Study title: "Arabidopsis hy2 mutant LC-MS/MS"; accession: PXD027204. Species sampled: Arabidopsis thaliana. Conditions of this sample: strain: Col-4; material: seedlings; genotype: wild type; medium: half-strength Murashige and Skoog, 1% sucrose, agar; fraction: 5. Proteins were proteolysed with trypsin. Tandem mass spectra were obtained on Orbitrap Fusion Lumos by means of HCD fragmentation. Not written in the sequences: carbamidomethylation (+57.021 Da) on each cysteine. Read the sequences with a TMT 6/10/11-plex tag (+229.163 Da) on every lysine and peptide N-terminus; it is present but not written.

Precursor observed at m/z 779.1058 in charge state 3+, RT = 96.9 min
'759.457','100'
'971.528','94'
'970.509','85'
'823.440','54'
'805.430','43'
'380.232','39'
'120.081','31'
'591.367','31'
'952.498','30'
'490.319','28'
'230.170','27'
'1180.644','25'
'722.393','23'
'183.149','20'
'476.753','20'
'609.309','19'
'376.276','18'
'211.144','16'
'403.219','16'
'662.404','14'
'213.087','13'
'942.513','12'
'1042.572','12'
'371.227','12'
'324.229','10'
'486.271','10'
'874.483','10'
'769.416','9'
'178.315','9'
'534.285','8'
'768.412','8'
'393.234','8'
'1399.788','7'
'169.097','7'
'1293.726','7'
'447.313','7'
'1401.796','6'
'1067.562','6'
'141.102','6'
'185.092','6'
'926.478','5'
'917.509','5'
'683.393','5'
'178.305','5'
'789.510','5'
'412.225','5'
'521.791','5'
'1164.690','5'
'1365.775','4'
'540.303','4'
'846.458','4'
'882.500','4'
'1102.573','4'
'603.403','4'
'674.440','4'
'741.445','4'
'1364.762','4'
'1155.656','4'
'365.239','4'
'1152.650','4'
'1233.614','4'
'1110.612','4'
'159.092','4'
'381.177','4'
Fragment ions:
ion	m/z
y5	759.457
y7	971.528
b6	970.509
b5	823.440
b5-H2O	805.430
y5++	380.232
immonium F	120.081
y3	591.367
b6-H2O	952.498
y2	490.319
tag ion	230.170
b8	1180.644
b4	722.393
PI-CO internal	183.149
b3	609.309
y1	376.276
PI internal	211.144
y4	662.404
PD internal	213.087
a6	942.513
y8	1042.572
y5-H2O++	371.227
PIL internal	324.229
y7++	486.271
y6	874.483
b1	393.234
AP internal	169.097
b9	1293.726
b7	1067.562
AP-CO internal	141.102
PD-CO internal	185.092
y8++	521.791
b10 13C	1365.775
y5-H2O	741.445
b10	1364.762
y9	1155.656
a1	365.239
a8	1152.650
APDP internal	381.177
Putative peptide: YSEITFPILAPDPATNK
Confidence: almost certain
Mods: only the fixed ones
Formula: C103[13C]8H173N21[15N]2O31
Monoisotopic mass: 2334.2877 Da
Precursor error: +3.4 ppm
Share of listed intensity explained: 84%